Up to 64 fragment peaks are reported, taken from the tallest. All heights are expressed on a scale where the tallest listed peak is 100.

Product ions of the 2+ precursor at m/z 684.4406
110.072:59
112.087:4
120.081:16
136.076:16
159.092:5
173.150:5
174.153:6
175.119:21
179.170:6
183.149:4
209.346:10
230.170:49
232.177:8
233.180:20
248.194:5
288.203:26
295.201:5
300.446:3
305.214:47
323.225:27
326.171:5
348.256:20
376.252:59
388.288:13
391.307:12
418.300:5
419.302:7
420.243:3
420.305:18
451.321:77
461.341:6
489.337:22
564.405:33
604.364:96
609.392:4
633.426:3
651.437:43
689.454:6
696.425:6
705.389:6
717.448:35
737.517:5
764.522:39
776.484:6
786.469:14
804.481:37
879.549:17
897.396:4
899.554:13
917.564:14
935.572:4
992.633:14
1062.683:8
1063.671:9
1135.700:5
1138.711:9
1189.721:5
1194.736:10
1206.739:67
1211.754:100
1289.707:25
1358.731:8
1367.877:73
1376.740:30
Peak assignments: y1 +K(+304.21) (451.321), y2 +L (564.405), y3 +S (651.437), y4 +L (764.522), y5 +D (879.549), y6 +L (992.633), b1 +(+304.21)-A (376.252), b2 +L (489.337), b3 +D (604.364), b4 +L (717.448), b5 +S (804.481), b6 +L (917.564), y3-H2O (633.426), b5-H2O (786.469), b6-H2O (899.554), a1 (348.256), a2 (461.341), a4 (689.454), a5 (776.484), precursor (1367.877), tag ion (305.214)
Putative peptide: (+304.21)-ALDLSLK(+304.21) - 90% or (+304.21)-ALDISIK(+304.21) - 10%
Modified residues: a TMTpro tag on the N-terminus and a TMTpro tag on K7 | Molecular formula: C50[13C]14H112N10[15N]4O17 | Calculated mass: 1366.8681 Da | Error: -1.1 ppm | Backbone bonds with an ion: 6 of 6 | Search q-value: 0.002 | Measured neutral mass: 1366.867 Da | Order not fixed by the main ion series: none

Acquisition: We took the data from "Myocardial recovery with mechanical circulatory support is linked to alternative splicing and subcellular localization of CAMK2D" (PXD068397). The specimen is from Homo sapiens. Cleavage enzyme: trypsin. Data were collected on Q Exactive HF-X. Processing: isotope clusters collapsed and converted to charge 1; other peaks left as measured.